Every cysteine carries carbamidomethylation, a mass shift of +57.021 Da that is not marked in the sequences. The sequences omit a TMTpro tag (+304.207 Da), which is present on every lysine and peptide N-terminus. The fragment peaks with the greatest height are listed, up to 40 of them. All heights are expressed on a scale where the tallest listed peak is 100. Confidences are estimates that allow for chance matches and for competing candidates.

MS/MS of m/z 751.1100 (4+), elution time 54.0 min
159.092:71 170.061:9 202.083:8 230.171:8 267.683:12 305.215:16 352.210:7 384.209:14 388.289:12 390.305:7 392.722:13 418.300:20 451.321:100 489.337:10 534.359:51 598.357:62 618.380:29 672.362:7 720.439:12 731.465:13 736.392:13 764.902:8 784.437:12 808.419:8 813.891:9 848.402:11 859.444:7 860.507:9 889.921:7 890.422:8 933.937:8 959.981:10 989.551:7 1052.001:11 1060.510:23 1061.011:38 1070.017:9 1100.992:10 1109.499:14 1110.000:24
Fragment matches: 451.321 is y1 +K, 598.357 is y2 +M(ox), 784.437 is y3 +W, 392.722 is y3^2, 418.300 is b1 +I, 489.337 is b2 +A, 618.380 is b3 +E, 731.465 is b4 +L, 860.507 is b5 +E, 989.551 is b6 +E, 813.891 is b11^2, 1109.499 is b17^2, 534.359 is y2-CH4SO, 720.439 is y3-CH4SO, 384.209 is y3-NH3^2, 672.362 is b9-H3PO4^2, 736.392 is b10-H3PO4^2, 764.902 is b11-H3PO4^2, 808.419 is b12-H3PO4^2, 848.402 is b12-H2O^2, 1060.510 is b17-H3PO4^2, 1100.992 is b17-NH3^2, 390.305 is a1, 202.083 is int SN, 159.092 is W immonium, 305.215 is cleaved tag, 1061.011 is b17-H3PO4^2 isotope, 1110.000 is b17^2 isotope
Sequence: IAELEEERS(ph)QGSTSNSDWM(ox)K
Conf.: 99%
Elemental formula: C110[13C]14H200N29[15N]4O48PS
Mass error: +2.5 ppm
Intensity explained: 85%
Neutral mass: 3000.411 Da
Residues the ladder does not order: E7-G11, S12-D17

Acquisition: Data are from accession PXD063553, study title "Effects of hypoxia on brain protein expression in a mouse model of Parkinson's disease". Organism: Mus musculus. The digestion used trypsin. The data were collected using HCD fragmentation.